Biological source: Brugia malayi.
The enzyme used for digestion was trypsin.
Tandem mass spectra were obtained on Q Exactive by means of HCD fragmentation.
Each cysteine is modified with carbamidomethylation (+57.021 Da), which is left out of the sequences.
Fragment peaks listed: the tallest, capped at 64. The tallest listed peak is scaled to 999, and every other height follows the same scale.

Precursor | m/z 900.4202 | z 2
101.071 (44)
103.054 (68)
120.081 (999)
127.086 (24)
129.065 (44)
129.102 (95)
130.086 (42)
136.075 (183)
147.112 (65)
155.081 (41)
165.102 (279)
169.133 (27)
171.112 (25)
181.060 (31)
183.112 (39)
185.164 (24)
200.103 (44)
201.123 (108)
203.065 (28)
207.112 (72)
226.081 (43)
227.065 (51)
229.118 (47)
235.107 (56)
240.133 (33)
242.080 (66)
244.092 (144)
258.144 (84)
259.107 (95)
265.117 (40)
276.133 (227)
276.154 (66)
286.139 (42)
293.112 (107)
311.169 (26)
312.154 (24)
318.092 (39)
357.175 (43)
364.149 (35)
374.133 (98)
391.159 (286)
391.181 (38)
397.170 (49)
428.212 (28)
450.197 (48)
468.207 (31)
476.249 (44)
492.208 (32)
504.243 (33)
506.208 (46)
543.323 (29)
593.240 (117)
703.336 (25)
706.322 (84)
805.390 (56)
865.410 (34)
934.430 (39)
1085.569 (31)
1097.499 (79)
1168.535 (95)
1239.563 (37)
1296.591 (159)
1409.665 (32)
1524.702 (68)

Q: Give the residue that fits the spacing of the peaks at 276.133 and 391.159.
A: Here the gap is 115.026, a match for aspartate (D) with its residue mass of 115.027.

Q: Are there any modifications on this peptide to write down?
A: No, there is none to report.

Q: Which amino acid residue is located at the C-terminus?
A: Lysine, symbol K.

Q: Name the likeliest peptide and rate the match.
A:
* FQDIGAAYEVLSDDEK 99%

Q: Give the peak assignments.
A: {"y1": 147.112, "y2": 276.154, "y3": 391.181, "y4": 506.208, "y5": 593.240, "y6": 706.322, "y7": 805.390, "y8": 934.430, "y9": 1097.499, "y10": 1168.535, "y11": 1239.563, "y12": 1296.591, "b2": 276.133, "b3": 391.159, "b4": 504.243, "b7": 703.336, "b13": 1409.665, "y1-H2O": 129.102, "y1-NH3": 130.086, "y2-H2O": 258.144, "b2-NH3": 259.107, "b3-NH3": 374.133, "a4": 476.249, "internal GA": 129.065, "internal IG": 171.112, "internal LS-H2O": 183.112, "internal GAA": 200.103, "internal LS": 201.123, "internal SD": 203.065, "internal AY-CO": 207.112, "internal DI": 229.118, "internal AY": 235.107, "internal QD": 244.092, "internal YE-CO": 265.117, "internal DIG": 286.139, "internal YE": 293.112, "internal SDD": 318.092, "internal QDI": 357.175, "internal AYE": 364.149, "immonium Q": 101.071, "immonium F": 120.081, "immonium Y": 136.075}

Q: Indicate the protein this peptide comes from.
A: DnaJ homolog dnj-20 (Bma-dnj-20, A0A4E9F807), residues 66 to 81.

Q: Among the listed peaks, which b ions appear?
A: b2, b3, b4, b7 and b13.

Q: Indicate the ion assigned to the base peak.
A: m/z 120.081 is identified as immonium F, representing the immonium ion of phenylalanine.

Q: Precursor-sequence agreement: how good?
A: By calculation the m/z is 900.4203, which means an error of -0.2 ppm.